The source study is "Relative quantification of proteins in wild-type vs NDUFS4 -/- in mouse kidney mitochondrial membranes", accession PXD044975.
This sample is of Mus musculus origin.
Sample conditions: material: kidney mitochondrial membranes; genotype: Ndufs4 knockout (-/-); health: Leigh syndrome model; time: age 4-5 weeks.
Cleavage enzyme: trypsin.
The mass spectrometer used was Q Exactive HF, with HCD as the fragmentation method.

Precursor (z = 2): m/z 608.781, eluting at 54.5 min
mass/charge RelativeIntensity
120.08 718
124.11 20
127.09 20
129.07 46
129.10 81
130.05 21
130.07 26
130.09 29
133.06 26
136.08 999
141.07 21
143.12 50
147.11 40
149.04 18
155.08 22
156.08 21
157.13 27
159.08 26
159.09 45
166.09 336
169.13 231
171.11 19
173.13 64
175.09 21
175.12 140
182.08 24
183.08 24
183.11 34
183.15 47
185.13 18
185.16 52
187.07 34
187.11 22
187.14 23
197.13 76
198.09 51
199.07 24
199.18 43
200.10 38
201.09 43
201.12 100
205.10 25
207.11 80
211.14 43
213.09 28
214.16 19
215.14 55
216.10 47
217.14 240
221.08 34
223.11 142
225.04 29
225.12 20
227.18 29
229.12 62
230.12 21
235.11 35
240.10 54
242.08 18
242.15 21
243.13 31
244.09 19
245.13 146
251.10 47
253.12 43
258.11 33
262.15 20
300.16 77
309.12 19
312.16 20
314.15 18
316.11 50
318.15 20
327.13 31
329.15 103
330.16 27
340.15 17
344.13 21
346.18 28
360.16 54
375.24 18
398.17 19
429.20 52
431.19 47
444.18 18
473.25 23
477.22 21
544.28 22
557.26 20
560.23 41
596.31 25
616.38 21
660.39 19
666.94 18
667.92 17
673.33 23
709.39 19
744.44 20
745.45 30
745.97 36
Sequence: LMIDAEQSYF
Conf.: 0.70
Also possible: none
Observed mass: 1215.547 Da
Peaks accounted for: [(120.08, "Imm-F"), (136.08, "Imm-Y"), (159.08, "internal DA-CO"), (166.09, "y_1"), (183.08, "internal AE-H2O"), (187.07, "internal DA"), (198.09, "internal QS-H2O"), (201.09, "internal AE"), (201.12, "internal ID-CO"), (216.10, "internal QS"), (217.14, "a_2"), (223.11, "internal SY-CO"), (229.12, "internal ID"), (245.13, "b_2"), (251.10, "internal SY"), (300.16, "internal IDA"), (316.11, "internal DAE"), (329.15, "y_2"), (360.16, "internal MID"), (398.17, "y_3-H2O"), (429.20, "internal IDAE"), (431.19, "internal MIDA"), (473.25, "b_4"), (544.28, "b_5"), (673.33, "b_6")]